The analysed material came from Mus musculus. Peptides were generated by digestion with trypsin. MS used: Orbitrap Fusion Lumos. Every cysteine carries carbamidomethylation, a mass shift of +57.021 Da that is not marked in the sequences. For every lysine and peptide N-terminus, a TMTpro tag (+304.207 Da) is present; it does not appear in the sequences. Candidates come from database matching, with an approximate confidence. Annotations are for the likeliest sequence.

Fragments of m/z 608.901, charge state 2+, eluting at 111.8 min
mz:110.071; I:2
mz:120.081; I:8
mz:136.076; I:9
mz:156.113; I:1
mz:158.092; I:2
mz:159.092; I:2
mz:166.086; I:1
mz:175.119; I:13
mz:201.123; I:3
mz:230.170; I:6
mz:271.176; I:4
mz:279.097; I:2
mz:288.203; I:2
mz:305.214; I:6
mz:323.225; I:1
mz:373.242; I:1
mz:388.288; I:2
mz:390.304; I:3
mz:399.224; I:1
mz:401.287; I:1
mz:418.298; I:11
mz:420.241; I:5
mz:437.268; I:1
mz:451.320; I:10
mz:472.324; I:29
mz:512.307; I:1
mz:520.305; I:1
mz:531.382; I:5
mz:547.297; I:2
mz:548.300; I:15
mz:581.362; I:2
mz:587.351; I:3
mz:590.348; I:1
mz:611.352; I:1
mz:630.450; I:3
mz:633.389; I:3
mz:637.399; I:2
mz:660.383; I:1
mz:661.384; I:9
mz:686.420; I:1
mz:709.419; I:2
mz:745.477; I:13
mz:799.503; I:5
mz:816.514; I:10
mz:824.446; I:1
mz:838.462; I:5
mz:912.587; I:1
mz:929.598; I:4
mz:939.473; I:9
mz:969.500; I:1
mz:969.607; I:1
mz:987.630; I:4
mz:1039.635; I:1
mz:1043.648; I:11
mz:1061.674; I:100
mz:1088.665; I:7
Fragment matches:
- 175.119: y1
- 288.203: y2
- 401.287: y3
- 472.324: y4
- 587.351: y5
- 686.420: y6
- 799.503: y7
- 418.298: b1
- 531.382: b2
- 630.450: b3
- 745.477: b4
- 816.514: b5
- 929.598: b6
- 158.092: y1-17
- 271.176: y2-17
- 390.304: a1
- 399.224: int. LVDA
- 305.214: tag ion
Shortlist:
  LLVDAILR [99%]
Modifications: only the fixed ones | Explained intensity: 33% | Backbone bonds with an ion: 7 of 7 | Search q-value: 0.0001 | From protein: Ufm1-specific protease 2 (Ufsp2, Q99K23) | Position in protein: 160-167 | Taxon: Mus musculus | Precursor neutral mass: 1215.787 Da | Stretches of unproven order: none